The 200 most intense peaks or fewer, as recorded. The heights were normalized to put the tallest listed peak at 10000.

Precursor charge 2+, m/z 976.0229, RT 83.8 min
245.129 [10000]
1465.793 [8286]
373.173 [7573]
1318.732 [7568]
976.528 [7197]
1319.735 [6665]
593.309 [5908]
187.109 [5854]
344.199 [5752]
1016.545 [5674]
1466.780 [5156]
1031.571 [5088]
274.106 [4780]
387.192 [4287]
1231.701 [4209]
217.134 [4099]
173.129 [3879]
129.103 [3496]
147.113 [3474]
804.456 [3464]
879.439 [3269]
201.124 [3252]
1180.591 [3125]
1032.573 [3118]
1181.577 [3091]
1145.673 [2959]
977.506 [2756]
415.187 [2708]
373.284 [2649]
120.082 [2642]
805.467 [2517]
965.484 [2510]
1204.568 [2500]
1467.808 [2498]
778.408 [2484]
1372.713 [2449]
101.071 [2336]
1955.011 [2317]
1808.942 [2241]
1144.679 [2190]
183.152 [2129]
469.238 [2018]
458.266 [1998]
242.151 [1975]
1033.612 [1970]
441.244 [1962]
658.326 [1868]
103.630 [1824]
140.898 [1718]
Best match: VSADIFSSLNLSNTELLK - 99%
Mods: none
Elemental formula: C86H143N21O30
Monoisotopic mass: 1950.0310 Da
Error: +0.1 ppm
Explained intensity: 43%
Backbone bonds with an ion: 10 of 17
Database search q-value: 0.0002
Protein's organism: Saccharomyces cerevisiae
Order not fixed by the main ion series: V1-S2, A3-D4, N10-L11, S12-E15
Labelled peaks: y13 (1465.793); b4 (373.173); y12 (1318.732); y12 M+1 (1319.735); b2 (187.109); y9 (1031.571); internal-SAD (274.106); internal-SADI (387.192); y11 (1231.701); y1-H2O (129.103); y1 (147.113); y7 (804.456); y9 M+1 (1032.573); y10 M+1 (1145.673); y3 (373.284); F immonium (120.082); y10 (1144.679)

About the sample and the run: Organism of origin: Saccharomyces cerevisiae. The sample: material: mitochondria; genotype: wild type; method: Orbitrap Exploris 480, DDA positive mode. The protease used was trypsin. Peptides were fragmented with HCD.